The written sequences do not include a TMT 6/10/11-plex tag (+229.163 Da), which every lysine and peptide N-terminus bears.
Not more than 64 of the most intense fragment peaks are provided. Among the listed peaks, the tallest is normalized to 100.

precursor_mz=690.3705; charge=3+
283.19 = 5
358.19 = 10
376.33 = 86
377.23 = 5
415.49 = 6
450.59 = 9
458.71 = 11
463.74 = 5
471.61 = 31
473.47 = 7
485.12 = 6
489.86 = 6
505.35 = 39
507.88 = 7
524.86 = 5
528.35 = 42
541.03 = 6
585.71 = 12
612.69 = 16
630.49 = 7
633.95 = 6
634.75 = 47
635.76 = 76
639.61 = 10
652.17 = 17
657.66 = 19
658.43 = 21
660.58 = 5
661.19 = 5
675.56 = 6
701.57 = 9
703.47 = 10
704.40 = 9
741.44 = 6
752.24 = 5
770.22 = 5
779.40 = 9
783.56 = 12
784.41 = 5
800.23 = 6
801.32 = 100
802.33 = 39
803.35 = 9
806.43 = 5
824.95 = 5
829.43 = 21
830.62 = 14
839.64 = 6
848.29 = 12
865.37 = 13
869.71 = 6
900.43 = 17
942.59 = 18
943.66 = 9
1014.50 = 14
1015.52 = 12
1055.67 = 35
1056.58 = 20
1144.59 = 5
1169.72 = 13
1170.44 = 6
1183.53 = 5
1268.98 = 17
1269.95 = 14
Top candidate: LSEAAQLLNVS[+79.9663]EEK [0.99]
Chemical formula: C81[13C]8H152N19[15N]2O32P
Error: +1.8 ppm
Explained intensity: 66%
Backbone bonds with an ion: 9 of 13
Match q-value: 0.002
Order not fixed by the main ion series: L1-A4, S11-E12
Fragment matches: y1 (376.33), y1 isotope (377.23), b7^2+ (471.61), y2 (505.35), y6^2+ (507.88), b8^2+ (528.35), b9^2+ (585.71), b4 (630.49), b10^2+ (634.75), y9-H3PO4^2+ (635.76), precursor-H3PO4^3+ (657.66), b5 (701.57), y4-H3PO4 (703.47), y4 (801.32), y4 isotope (802.33), b6 (829.43), y5 (900.43), b7 (942.59), b7 isotope (943.66), y6 (1014.50), b8 (1055.67), b8 isotope (1056.58), b9 (1169.72)

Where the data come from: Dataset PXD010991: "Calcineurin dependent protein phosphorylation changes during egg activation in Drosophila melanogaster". Species sampled: Drosophila melanogaster. Proteins were proteolysed with trypsin. Spectra were acquired on Orbitrap Fusion. Fragment tolerance: 0.5 m/z.